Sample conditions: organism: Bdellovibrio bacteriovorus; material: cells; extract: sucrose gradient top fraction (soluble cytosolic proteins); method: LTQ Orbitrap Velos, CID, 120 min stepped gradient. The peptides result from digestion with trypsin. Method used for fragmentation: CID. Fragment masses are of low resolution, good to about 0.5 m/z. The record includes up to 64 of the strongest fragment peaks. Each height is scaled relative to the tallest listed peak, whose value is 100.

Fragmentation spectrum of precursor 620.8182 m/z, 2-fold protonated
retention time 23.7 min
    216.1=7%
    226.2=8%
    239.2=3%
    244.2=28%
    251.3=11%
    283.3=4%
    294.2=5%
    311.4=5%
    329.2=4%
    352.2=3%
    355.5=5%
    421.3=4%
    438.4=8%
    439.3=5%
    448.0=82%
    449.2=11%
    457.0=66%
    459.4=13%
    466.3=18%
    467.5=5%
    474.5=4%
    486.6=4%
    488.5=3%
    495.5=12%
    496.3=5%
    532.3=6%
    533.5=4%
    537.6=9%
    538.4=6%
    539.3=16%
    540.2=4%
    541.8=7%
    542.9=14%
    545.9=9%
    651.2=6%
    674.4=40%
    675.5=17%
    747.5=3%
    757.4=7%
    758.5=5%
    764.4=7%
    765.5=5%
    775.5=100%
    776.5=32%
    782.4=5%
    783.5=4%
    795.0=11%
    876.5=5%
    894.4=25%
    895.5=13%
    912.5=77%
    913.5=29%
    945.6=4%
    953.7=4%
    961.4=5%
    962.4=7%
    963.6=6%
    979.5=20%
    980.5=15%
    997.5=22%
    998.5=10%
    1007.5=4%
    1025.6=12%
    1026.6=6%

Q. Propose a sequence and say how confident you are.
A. NTLHTSQSQPK (0.99)

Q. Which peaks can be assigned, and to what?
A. 775.5 [y7], 448.0 [y8-H2O++], 912.5 [y8], 457.0 [y8++], 674.4 [y6], 776.5 [y7 iso1], 913.5 [y8 iso1], 244.2 [y2], 894.4 [y8-H2O], 997.5 [b9], 979.5 [b9-H2O], 466.3 [b4], 675.5 [y6 iso1], 895.5 [y8-H2O iso1], 459.4 [y4], 1025.6 [y9], 998.5 [b9 iso1], 226.2 [y2-H2O], 764.4 [b7-H2O], 216.1 [b2], 757.4 [y7-H2O], 1026.6 [y9 iso1], 294.2 [y5++], 782.4 [b7], 467.5 [b4 iso1], 311.4 [b3-H2O], 329.2 [b3], 1007.5 [y9-H2O]